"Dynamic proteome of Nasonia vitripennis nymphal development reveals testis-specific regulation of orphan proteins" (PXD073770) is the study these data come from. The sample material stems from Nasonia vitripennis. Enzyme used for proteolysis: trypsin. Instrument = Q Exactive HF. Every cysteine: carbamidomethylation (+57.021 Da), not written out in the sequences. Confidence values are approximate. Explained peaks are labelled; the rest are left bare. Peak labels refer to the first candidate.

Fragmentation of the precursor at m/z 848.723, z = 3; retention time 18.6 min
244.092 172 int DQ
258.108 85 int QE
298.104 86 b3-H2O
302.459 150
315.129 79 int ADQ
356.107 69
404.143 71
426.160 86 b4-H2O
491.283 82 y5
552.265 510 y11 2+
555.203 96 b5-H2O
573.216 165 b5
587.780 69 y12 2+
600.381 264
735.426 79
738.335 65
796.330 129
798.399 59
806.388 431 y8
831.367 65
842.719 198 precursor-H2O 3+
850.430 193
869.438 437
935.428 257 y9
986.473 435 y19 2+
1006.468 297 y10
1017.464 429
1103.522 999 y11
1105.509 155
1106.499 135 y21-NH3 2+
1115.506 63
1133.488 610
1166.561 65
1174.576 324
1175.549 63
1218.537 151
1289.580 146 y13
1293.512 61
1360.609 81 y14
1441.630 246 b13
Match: EADQEPEKEKADAPAEGEEGSTVK
Probability correct: 90%
Chemical formula: C104H166N28O46; Matched intensity: 57%; Cleavages seen: 9 of 23; Measured neutral mass: 2543.147 Da